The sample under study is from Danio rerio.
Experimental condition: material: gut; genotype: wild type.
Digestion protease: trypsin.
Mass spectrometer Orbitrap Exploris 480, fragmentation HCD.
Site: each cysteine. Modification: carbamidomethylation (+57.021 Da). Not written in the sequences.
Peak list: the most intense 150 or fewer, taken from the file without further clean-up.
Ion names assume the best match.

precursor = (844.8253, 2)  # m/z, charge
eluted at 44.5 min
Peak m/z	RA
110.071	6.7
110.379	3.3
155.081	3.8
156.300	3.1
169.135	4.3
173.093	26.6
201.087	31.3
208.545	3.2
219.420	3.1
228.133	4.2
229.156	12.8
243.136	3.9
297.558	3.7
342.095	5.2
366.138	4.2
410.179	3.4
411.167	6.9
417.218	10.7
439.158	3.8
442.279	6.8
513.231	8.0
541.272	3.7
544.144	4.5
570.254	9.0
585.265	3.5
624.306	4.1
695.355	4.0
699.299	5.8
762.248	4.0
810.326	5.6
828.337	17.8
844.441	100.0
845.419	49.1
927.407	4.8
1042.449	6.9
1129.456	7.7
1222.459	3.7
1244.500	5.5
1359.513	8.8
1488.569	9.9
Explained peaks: 110.071 Imm-H, 173.093 a2, 201.087 b2, 243.136 y2-H2O, 439.158 int(EGHD), 513.231 y4, 570.254 y5, 699.299 y6, 762.248 b7, 810.326 y7-H2O, 828.337 y7, 927.407 y8, 1042.449 y9, 1129.456 y10, 1244.500 y11, 1359.513 y12, 1488.569 y13
Ranked matches:
1) AEEDDSDVEEGHDEL	0.99
PTMs: none; Theoretical neutral mass: 1687.6333 Da; Error: +1.6 ppm; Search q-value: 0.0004; Protein match: Protein disulfide-isomerase (p4hb, A0A0R4IPV5); Taxon: Danio rerio; Precursor neutral mass: 1687.636 Da; Residues whose order the peaks leave open: A1-E2, H12-L15